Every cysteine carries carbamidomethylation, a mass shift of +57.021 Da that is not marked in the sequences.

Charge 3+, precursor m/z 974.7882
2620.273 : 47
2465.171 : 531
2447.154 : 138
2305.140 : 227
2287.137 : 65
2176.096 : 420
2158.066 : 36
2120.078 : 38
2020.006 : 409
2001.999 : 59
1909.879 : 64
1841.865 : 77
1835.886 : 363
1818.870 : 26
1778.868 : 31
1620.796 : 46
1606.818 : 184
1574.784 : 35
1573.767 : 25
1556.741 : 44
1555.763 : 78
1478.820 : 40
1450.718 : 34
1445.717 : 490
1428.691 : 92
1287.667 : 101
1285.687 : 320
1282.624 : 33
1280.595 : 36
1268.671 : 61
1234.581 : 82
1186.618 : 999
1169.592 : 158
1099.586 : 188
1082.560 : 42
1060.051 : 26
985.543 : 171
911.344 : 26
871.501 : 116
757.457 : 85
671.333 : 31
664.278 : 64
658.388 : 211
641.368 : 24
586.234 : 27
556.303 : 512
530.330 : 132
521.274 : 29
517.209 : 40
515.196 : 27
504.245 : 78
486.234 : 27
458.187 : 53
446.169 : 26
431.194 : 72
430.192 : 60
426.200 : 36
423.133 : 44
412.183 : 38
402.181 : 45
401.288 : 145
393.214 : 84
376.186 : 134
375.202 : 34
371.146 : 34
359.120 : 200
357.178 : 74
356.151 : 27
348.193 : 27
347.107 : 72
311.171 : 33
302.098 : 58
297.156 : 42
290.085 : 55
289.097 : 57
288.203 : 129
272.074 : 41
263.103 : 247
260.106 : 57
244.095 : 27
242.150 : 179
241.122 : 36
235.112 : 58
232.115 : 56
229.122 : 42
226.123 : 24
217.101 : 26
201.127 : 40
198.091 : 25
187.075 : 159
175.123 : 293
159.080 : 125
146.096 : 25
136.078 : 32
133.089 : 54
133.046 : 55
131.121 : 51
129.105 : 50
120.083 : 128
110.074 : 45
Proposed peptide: DADGVCEGVAIGGDRYPGTTFIDHLMR, secure
Molecular formula: C124H192N36O42S2
Monoisotopic mass: 2921.3436 Da
Intensity explained: 37%
Neutral mass: 2921.343 Da
Identified fragments: 242.150: internal-AIG | 244.095: internal-ADG | 302.098: b3 | 357.178: internal-EGVA | 359.120: b4 | 376.186: internal-FID | 430.192: a5 | 446.169: internal-GVCE | 458.187: b5 | 504.245: internal-PGTTF | 556.303: y4 | 671.333: y5 | 1060.051: y19^2 | 1282.624: y23^2 | 1450.718: y12 | 1606.818: y13 | 1778.868: y15 | 1818.870: y16-NH3 | 1835.886: y16 | 2001.999: y18-H2O | 2020.006: y18 | 2176.096: y20 | 2287.137: y21-H2O | 2305.140: y21 | 2447.154: y22-H2O | 2465.171: y22

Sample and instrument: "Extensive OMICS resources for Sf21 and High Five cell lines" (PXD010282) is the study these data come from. Organisms in this study: Spodoptera frugiperda and Trichoplusia ni. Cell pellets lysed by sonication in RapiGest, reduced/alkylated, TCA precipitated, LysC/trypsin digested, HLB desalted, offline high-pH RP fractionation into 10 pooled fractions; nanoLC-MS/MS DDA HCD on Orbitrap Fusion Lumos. Sample conditions: strain: Sf21; material: cells; extract: tryptic peptides, high pH reversed-phase prefractionated; method: MaxQuant Andromeda peak list, HCD FTMS. Peptides were generated by digestion with trypsin. These are deconvoluted peaks, so an ion of higher charge, the precursor included, can appear at its 1+ m/z.